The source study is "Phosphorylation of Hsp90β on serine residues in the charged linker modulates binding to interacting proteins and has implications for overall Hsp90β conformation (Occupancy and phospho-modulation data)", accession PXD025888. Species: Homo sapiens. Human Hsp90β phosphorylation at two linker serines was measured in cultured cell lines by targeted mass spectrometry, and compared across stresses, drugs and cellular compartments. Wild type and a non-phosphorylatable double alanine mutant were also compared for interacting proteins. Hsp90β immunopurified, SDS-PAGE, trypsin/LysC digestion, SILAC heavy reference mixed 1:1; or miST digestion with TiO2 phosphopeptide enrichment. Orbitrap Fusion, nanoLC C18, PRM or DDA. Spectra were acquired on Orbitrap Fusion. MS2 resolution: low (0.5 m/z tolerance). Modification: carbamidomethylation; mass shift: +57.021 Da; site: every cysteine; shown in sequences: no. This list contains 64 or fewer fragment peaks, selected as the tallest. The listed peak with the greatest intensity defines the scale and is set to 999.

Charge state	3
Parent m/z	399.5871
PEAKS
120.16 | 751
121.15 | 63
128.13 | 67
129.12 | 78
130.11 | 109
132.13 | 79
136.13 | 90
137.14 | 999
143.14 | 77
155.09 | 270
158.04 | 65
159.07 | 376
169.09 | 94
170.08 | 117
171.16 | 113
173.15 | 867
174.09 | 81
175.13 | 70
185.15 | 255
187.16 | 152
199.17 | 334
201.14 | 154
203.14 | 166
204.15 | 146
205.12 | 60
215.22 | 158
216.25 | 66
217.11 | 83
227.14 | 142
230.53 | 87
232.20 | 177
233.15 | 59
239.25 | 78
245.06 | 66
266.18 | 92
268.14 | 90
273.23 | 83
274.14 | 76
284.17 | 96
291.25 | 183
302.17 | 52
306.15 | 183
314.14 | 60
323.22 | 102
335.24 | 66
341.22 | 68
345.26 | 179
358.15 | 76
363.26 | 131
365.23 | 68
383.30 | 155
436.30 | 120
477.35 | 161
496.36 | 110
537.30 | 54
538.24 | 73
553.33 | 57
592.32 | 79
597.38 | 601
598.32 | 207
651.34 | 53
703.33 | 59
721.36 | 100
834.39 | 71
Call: K(+8)ILIEDWK(+8)K(+8)
Est. probability: 99%
Mods: a heavy SILAC label on K1, a heavy SILAC label on K8 and a heavy SILAC label on K9; Monoisotopic mass: 1195.7391 Da; Error: +0.3 ppm; Explained intensity: 28%; Backbone bonds with an ion: 6 of 8; Protein match: Glucosidase 2 subunit beta (PRKCSH, P14314); Residues: 142-150; Residues the ladder does not order: K1-L3
Assignments:
y1-18: 137.14
immonium W: 159.07
y1: 155.09
y2: 291.25
b3-18: 345.26
b2-18: 232.20
y3: 477.35
b3: 363.26
y5: 721.36
y4: 592.32
y6: 834.39
a3: 335.24